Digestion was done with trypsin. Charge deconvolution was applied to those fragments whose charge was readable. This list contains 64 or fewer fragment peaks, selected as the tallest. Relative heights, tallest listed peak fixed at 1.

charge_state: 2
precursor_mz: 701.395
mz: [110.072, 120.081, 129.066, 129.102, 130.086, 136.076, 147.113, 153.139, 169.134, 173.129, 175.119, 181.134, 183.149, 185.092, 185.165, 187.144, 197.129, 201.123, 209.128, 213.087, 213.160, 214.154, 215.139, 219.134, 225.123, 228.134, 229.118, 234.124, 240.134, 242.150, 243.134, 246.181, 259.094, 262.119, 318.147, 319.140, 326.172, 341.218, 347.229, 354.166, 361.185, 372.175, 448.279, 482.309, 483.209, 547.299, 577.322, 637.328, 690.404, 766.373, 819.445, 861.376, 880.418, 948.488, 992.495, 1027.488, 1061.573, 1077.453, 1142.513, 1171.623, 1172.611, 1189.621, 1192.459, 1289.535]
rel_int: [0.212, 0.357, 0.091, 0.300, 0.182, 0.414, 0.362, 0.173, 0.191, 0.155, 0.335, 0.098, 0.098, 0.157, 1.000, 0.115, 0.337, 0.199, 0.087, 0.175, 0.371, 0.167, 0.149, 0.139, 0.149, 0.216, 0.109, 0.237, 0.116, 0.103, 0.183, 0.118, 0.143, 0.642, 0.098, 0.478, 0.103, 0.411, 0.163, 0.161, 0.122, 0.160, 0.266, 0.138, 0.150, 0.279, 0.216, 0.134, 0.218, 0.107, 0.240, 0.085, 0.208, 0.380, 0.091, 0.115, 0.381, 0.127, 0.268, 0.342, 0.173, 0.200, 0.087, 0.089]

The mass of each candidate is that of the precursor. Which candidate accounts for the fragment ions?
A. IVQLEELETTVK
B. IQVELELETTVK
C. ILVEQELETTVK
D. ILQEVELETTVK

Chosen: A (IVQLEELETTVK). Series b and y, matched ions: 12 for A, 10 for B, 7 for C and 7 for D.

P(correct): 0.99
Fragment assignments: y1-H2O at 129.102 | y1-NH3 at 130.086 | y1 at 147.113 | a2 at 185.165 | b2 at 213.160 | y2 at 246.181 | b3 at 341.218 | y3 at 347.229 | internal LEE-H2O at 354.166 | internal LEE at 372.175 | y4 at 448.279 | y5 at 577.322 | y6 at 690.404 | y7 at 819.445 | y8 at 948.488 | y9 at 1061.573 | y10-H2O at 1171.623 | y10-NH3 at 1172.611 | y10 at 1189.621